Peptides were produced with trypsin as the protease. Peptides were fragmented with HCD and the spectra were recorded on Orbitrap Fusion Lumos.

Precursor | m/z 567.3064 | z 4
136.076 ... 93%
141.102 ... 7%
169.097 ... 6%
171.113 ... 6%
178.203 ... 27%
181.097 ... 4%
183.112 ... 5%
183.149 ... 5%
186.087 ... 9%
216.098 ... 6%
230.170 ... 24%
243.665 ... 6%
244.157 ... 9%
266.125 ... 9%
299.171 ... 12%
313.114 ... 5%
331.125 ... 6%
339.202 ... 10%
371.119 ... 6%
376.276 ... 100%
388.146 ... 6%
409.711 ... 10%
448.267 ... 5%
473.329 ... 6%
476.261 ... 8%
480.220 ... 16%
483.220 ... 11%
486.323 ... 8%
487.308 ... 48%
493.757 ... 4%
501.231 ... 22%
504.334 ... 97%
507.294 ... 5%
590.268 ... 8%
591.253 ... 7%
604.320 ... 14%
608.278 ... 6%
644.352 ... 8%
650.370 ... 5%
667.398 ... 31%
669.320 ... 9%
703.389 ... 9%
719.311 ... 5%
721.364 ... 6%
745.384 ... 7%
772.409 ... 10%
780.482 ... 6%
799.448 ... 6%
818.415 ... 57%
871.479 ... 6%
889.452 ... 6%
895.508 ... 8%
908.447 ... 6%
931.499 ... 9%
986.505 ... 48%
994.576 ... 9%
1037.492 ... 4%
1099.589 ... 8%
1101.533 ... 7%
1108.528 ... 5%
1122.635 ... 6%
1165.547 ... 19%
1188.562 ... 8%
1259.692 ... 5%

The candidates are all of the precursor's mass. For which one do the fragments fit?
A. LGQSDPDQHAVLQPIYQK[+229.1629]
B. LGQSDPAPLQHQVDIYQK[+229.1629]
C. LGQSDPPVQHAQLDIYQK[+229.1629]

B - LGQSDPAPLQHQVDIYQK[+229.1629]. The counts of b and y ions that match are 7 for A, 13 for B and 8 for C.

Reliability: firm, 99%
Explained peaks: imm. Y = 136.076, internal-PA-CO = 141.102, internal-PA = 169.097, b2 = 171.113, internal-GQ = 186.087, internal-QS = 216.098, tag ion = 230.170, y2-NH3 2+ = 244.157, internal-QH = 266.125, b3 = 299.171, internal-QSD-H2O = 313.114, internal-QSD = 331.125, internal-PLQ = 339.202, y1 = 376.276, internal-GQSD = 388.146, internal-PLQH = 476.261, internal-HQVD = 480.220, b5-H2O = 483.220, y2-H2O = 486.323, y2-NH3 = 487.308, b5 = 501.231, y2 = 504.334, internal-PAPLQ = 507.294, internal-PLQHQ = 604.320, internal-PAPLQH = 644.352, y3-NH3 = 650.370, y3 = 667.398, b7 = 669.320, internal-PLQHQV = 703.389, y4 = 780.482, y11 2+ = 799.448, y5 = 895.508, y6 = 994.576, y7 = 1122.635, y8 = 1259.692